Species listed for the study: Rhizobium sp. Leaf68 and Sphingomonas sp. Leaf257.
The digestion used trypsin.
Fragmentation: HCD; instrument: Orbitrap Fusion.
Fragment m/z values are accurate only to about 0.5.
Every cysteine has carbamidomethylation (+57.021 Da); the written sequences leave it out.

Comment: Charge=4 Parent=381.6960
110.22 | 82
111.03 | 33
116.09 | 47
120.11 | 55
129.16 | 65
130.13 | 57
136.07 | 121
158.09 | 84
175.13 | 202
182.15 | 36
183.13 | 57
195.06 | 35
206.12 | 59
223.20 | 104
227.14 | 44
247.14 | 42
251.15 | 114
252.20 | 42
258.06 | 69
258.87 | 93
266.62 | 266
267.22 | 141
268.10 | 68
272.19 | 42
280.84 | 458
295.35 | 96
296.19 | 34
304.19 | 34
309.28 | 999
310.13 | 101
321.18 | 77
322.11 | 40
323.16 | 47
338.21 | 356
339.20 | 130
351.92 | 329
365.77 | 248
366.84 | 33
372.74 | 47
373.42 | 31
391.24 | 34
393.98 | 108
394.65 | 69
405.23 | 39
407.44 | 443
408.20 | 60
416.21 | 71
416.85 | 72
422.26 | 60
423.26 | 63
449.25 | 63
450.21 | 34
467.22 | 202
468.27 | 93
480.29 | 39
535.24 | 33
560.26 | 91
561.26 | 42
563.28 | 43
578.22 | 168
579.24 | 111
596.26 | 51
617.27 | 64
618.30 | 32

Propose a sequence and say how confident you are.
HLATHGLTPEEYR, very strong, 99%

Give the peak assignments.
175.13 is y(1), 338.21 is y(2), 467.22 is y(3), 596.26 is y(4), 251.15 is b(2), 423.26 is b(4), 560.26 is b(5), 280.84 is b(5)++, 617.27 is b(6), 309.28 is b(6)++, 365.77 is b(7)++, 416.21 is b(8)++, 158.09 is y(1)-NH3, 321.18 is y(2)-NH3, 449.25 is y(3)-H2O, 578.22 is y(4)-H2O, 304.19 is b(3)-H2O, 405.23 is b(4)-H2O, 407.44 is b(8)-H2O++, 223.20 is a(2), 136.07 is imm Y, 561.26 is b(5) isotope, 618.30 is b(6) isotope